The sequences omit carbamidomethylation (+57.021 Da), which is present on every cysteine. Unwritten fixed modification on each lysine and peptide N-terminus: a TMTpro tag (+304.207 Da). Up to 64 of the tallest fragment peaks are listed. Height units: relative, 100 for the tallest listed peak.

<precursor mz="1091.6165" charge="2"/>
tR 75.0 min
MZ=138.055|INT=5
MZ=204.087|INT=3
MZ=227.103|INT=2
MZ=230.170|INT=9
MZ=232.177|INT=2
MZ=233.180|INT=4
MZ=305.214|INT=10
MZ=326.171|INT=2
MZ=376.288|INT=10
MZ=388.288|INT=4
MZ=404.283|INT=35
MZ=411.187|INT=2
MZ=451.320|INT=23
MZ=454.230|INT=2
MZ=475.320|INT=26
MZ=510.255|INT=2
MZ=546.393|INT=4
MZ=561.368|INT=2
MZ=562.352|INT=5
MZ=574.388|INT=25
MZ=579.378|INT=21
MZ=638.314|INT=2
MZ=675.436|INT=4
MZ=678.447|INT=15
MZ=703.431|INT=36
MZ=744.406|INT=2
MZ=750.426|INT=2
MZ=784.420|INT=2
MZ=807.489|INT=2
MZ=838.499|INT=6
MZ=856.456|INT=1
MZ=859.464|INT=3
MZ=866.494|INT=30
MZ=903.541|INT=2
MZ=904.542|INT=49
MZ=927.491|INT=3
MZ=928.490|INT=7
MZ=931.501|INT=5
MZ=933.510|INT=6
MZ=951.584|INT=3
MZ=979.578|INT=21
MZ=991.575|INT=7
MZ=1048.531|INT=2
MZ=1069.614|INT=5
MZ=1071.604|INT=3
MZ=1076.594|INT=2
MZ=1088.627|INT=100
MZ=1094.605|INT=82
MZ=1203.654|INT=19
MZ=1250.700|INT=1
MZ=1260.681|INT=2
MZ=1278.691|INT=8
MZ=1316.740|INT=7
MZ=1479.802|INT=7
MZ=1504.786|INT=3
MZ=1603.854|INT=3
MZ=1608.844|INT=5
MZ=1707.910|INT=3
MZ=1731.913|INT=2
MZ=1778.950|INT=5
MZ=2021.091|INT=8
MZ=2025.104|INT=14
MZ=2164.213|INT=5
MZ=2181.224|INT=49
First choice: VAVEYLDPSPEVQK
Confidence: 0.99
Also possible: nothing close
Modifications: only the fixed ones
Calculated mass: 2181.2178 Da
Backbone bonds with an ion: 13 of 13
Precursor neutral mass: 2181.218 Da
Order not shown by the fragments: none
Annotated peaks: 227.103 = internal-PE, 305.214 = intact tag, 326.171 = internal-LDP, 376.288 = a1, 404.283 = b1, 411.187 = internal-PSPE, 451.320 = y1, 454.230 = internal-PEVQ, 475.320 = b2, 510.255 = internal-PSPEV, 546.393 = a3, 561.368 = y2-H2O, 562.352 = y2-NH3, 574.388 = b3, 579.378 = y2, 638.314 = internal-PSPEVQ, 675.436 = a4, 678.447 = y3, 703.431 = b4, 807.489 = y4, 838.499 = a5, 866.494 = b5, 904.542 = y5, 951.584 = a6, 979.578 = b6, 991.575 = y6, 1071.604 = y7-NH3, 1076.594 = b7-H2O, 1088.627 = y7, 1094.605 = b7, 1203.654 = y8, 1250.700 = a9, 1260.681 = b9-H2O, 1278.691 = b9, 1316.740 = y9, 1479.802 = y10, 1504.786 = b11, 1603.854 = b12, 1608.844 = y11, 1707.910 = y12, 1731.913 = b13, 1778.950 = y13

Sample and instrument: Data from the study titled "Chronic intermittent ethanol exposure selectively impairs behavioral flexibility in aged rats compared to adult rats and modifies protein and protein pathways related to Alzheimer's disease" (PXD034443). The sample material stems from Rattus norvegicus. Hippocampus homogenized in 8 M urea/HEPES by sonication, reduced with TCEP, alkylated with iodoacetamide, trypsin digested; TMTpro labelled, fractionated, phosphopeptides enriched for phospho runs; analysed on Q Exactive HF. Experimental condition: material: hippocampus; time: young adult (8 weeks old at start); tmt mix: ethanol gavage and water gavage rats; fraction: 22. Digestion of the proteins employed trypsin. The experiment used Q Exactive HF as its mass spectrometer.